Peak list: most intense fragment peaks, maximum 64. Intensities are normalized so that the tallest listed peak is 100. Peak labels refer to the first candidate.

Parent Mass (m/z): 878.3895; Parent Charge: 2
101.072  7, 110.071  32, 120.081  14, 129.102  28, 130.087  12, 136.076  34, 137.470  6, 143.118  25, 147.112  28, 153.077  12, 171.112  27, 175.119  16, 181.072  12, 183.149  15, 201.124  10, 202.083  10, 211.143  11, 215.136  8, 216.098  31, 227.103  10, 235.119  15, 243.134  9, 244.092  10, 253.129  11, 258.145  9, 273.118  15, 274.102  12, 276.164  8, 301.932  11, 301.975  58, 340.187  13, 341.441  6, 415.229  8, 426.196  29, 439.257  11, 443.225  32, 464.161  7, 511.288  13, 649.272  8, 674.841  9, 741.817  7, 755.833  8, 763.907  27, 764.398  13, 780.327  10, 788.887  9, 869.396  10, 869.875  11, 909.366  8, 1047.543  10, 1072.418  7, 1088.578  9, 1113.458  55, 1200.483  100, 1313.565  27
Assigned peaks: y1+ at 175.119, y2+ at 276.164, y5+ at 649.272, y6+ at 780.327, y7+ at 909.366, y9+ at 1113.458, y10+ at 1200.483, y11+ at 1313.565, b2+ at 171.112, b3+ at 258.145, b5+ at 443.225, b5-NH3+ at 426.196, a2+ at 143.118, a5+ at 415.229, prec-H2O++ at 869.396, prec-NH3++ at 869.875, internal LS at 201.124, internal SN at 202.083, internal SNA at 273.118, F immonium at 120.081
Candidate: GLSNALSGFEMDEETR - 90%
Molecular formula: C72H114N20O29S
Mass error: -7.8 ppm
Order taken from the database: G1-L2, N4-A5, G8-F9, D12-E14

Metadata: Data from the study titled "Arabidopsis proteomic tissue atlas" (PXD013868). Species sampled: Arabidopsis thaliana. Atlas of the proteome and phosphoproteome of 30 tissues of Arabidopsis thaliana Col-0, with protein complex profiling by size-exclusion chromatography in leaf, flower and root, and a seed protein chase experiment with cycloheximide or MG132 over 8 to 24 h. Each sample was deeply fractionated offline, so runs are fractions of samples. Recorded for this sample: strain: Columbia-0; genotype: wild type. Proteolysis: trypsin. The instrument was Q Exactive HF, and the fragmentation method was HCD.